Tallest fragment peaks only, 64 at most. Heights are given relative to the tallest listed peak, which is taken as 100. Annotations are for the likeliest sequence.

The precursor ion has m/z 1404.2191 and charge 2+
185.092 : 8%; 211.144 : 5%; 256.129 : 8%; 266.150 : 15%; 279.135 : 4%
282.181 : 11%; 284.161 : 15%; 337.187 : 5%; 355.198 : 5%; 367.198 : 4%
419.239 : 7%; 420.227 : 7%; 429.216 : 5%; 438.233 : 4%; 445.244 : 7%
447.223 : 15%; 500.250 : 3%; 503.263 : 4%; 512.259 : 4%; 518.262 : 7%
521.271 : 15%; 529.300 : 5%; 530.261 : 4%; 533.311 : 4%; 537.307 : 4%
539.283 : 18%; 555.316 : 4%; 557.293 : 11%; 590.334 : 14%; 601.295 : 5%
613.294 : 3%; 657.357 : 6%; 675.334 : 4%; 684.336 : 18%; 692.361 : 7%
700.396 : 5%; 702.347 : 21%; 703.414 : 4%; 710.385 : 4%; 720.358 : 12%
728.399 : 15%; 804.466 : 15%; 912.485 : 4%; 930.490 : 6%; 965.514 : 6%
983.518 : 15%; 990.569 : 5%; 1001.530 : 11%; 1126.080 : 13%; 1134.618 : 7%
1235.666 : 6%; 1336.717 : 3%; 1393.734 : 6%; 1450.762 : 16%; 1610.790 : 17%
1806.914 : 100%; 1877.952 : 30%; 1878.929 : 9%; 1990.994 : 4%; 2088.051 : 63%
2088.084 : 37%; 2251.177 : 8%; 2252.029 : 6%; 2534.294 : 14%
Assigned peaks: 533.311 y4, 590.334 y5 +G, 703.414 y6 +L, 804.466 y7 +T, 990.569 y9 +SV, 1134.618 y11 +GS, 1235.666 y12 +T, 1336.717 y13 +T, 1393.734 y14 +G, 1450.762 y15 +G, 1610.790 y16 +C[Carbamidomethyl], 1806.914 y18 +PV, 1877.952 y19 +A, 2088.084 y21 +PL, 1126.080 y22++ +Y, 2534.294 y25 +PSV, 557.293 b6, 720.358 b7 +Y, 930.490 b9 +PL, 1001.530 b10 +A, 185.092 b2-H2O, 256.129 b3-H2O, 539.283 b6-H2O, 702.347 b7-H2O, 912.485 b9-H2O, 983.518 b10-H2O, 529.300 a6, 692.361 a7, 211.144 internal-PL, 266.150 internal-PSV-H2O, 282.181 internal-PLA, 284.161 internal-PSV, 355.198 internal-APSV, 445.244 internal-YPLA, 447.223 internal-PSVY, 657.357 internal-PSVYPL
Proposed sequence: TTAPSVYPLAPVC[Carbamidomethyl]GGTTGSSVTLGC[Propionamide]LVK
Match confidence: 70%

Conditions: The sample was taken from Mus musculus. The sample: material: testis; genotype: wild type; treatment: anti-DNALI1 immunoprecipitation; extract: anti-DNALI1 immunoprecipitate; method: Orbitrap Fusion HCD DDA. Peptides were generated by digestion with trypsin. Fragment peaks have been charge-reduced to 1+ wherever their charge could be determined.